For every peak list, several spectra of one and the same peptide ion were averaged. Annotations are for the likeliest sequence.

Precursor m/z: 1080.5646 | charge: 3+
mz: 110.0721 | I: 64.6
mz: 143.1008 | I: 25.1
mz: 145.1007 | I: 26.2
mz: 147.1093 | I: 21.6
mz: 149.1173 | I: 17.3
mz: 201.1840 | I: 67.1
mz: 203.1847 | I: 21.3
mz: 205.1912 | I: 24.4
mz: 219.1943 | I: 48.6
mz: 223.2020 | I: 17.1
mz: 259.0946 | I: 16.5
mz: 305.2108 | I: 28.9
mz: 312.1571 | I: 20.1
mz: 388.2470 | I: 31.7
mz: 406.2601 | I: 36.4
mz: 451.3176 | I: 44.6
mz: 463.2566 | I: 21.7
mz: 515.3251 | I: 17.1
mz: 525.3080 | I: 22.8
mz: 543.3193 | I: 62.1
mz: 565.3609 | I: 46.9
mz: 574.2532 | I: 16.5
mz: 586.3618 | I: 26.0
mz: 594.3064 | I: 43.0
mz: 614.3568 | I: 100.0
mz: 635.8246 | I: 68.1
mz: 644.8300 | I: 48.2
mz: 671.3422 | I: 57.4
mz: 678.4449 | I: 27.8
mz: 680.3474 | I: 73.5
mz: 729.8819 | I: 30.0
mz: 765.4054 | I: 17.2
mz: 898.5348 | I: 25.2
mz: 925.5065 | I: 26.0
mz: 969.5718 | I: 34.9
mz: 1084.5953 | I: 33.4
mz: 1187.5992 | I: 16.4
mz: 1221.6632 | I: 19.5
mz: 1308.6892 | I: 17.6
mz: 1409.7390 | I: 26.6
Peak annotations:
110.0721 → Imm-H
305.2108 → intact tag
312.1571 → internal PVD
406.2601 → b1
451.3176 → y1
463.2566 → b6++
515.3251 → a2
525.3080 → b2-H2O
543.3193 → b2
565.3609 → y2
574.2532 → internal PVDFD
586.3618 → a3
594.3064 → b8++
614.3568 → b3
635.8246 → b9-H2O++
644.8300 → b9++
671.3422 → b10-H2O++
678.4449 → y3
680.3474 → b10++
729.8819 → b11++
765.4054 → b12++
898.5348 → y5
925.5065 → b6
969.5718 → y6
1084.5953 → y7
1187.5992 → b8
1221.6632 → y8
1308.6892 → y9
1409.7390 → y10
Candidates, best first:
1. [iTRAQ8plex]-THAPVDFDTAVASTITSHDAGYINK[iTRAQ8plex] (confidence 99%)
Formula: C129[13C]14H223N37[15N]2O46
Intensity explained: 77%
Bonds covered: 18 of 24
From protein: Formate acetyltransferase 1 (pflB, P09373)
Protein's organism: Escherichia coli
Residues whose order the peaks leave open: P4-D6, F7-D8, S13-I15, G21-Y22

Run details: Sample organism: Escherichia coli. These are HCD spectra.